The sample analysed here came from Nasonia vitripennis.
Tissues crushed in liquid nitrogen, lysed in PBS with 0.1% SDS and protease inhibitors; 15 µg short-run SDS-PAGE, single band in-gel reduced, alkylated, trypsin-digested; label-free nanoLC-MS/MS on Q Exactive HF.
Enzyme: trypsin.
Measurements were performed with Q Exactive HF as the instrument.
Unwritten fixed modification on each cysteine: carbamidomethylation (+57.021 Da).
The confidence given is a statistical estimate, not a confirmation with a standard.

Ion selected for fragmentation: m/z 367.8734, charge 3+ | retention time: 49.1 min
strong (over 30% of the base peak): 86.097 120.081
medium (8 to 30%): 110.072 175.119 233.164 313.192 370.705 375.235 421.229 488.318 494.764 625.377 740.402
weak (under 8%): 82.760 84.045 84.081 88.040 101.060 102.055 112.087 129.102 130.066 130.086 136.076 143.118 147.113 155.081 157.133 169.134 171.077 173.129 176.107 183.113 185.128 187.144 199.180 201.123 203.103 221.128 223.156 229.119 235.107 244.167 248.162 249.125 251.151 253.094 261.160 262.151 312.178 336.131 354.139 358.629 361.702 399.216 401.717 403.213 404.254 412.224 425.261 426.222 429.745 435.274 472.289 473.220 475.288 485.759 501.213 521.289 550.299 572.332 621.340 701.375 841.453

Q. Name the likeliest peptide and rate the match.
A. IFTDHLLSR, probability 99%

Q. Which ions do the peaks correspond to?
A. 175.119 is y1; 262.151 is y2; 375.235 is y3; 488.318 is y4; 625.377 is y5; 313.192 is y5++; 740.402 is y6; 370.705 is y6++; 841.453 is y7; 421.229 is y7++; 494.764 is y8++; 261.160 is b2; 361.702 is y6-H2O++; 412.224 is y7-H2O++; 485.759 is y8-H2O++; 233.164 is a2; 173.129 is internal LS-CO; 183.113 is internal LS-H2O; 201.123 is internal LS; 221.128 is internal FT-CO; 223.156 is internal HL-CO; 249.125 is internal FT; 251.151 is internal HL; 253.094 is internal DH; 336.131 is internal TDH-H2O; 354.139 is internal TDH; 501.213 is internal FTDH; 86.097 is imm(L/I); 88.040 is imm(D); 110.072 is imm(H); 112.087 is imm(R-NH3); 120.081 is imm(F)